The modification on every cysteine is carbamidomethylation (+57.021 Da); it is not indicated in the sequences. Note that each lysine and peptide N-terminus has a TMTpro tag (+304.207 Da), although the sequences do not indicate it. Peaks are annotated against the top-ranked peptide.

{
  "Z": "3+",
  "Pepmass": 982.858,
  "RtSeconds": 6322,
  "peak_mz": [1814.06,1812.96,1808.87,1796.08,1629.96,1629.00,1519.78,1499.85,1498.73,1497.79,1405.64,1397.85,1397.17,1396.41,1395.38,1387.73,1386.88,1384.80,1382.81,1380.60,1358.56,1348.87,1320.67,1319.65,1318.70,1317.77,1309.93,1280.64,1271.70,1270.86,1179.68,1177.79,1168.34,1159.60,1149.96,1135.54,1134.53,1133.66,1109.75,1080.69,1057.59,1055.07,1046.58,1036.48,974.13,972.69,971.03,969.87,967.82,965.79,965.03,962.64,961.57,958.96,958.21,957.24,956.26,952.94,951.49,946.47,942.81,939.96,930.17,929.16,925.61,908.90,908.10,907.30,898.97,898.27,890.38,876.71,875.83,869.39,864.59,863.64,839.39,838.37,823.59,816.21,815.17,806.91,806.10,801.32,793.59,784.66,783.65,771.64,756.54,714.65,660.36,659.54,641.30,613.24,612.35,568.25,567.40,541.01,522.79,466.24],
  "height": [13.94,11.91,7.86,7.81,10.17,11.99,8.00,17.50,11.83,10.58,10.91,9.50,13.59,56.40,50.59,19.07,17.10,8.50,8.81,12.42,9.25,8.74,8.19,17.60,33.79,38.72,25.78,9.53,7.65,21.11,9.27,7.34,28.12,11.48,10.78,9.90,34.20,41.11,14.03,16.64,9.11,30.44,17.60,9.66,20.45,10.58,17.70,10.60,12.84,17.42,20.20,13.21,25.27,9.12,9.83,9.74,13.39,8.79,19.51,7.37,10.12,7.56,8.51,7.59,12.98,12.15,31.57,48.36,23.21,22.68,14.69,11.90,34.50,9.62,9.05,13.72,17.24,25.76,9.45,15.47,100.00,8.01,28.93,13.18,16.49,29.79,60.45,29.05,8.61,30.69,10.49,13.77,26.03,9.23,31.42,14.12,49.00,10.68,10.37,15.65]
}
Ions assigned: 567.40 y11++; 907.30 b11++; 1133.66 y11; 1317.77 y13; 1134.53 y11 13C; 1318.70 y13 13C; 612.35 y6; 714.65 b7++; 1055.07 y20++ or b14++; 1168.34 b16++; 1309.93 b19++; 838.37 y8; 951.49 b3; 839.39 y8 13C; 1386.88 b21++; 1080.69 b4; 659.54 y13++; 956.26 b12++; 541.01 b4++; 1036.48 y10; 1280.64 b6; 613.24 y6 13C; 1519.78 y15
Likeliest peptide: KTLEAEFN[Deamidated]SPSPPTPEPGEGPR (confidence 0.65); or KTLEAEFNSPSPPTPEPGEGPR picked at isotope +1 (confidence 0.10)
Measured neutral mass: 2945.552 Da

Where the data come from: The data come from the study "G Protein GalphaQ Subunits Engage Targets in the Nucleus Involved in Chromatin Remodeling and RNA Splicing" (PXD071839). The material is from Homo sapiens. Proteolysis: trypsin. Run on Orbitrap Fusion, fragmented with CID. The fragment scans are low resolution (about ±0.5 m/z).